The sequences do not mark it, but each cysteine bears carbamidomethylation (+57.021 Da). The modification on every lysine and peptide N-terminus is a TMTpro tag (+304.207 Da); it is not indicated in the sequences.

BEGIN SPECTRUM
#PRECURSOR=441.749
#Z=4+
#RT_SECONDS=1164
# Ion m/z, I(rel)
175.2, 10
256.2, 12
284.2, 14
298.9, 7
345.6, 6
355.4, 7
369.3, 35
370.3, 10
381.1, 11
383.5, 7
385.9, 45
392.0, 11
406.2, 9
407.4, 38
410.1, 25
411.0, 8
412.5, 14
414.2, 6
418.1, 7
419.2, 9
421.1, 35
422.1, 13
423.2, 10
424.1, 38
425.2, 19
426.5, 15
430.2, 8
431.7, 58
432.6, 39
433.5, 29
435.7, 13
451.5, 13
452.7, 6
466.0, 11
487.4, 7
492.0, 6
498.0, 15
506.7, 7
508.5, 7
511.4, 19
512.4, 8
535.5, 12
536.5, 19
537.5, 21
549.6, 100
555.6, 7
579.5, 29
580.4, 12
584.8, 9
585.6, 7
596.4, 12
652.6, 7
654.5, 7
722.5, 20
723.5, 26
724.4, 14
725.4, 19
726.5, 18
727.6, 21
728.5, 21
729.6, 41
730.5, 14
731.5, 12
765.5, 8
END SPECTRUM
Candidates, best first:
  RPPDDPWARPPR (0.95)
Share of listed intensity explained: 15% | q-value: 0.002 | Protein: Probable ribonuclease ZC3H12D (ZC3H12D, A2A288) | Protein positions: 431-442 | Protein's organism: Homo sapiens | Observed mass: 1762.967 Da | Residues the ladder does not order: D5-P6, A8-R9
Fragment matches:
  385.9 b4(2+)
  369.3 y3
  498.0 y8(2+)
  596.4 y5
  392.0 y6(2+)
  175.2 y1
  370.3 y3 M+1
  584.8 b7(2+)
  652.6 y11(2+)
  555.6 y9(2+)
  298.9 y5(2+)
  492.0 b6(2+)

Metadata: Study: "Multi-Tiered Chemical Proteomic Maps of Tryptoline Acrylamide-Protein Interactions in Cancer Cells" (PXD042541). This one is from Homo sapiens. The sample was digested using trypsin. How were the ions fragmented? By CID. MS2 resolution: low (0.5 m/z tolerance).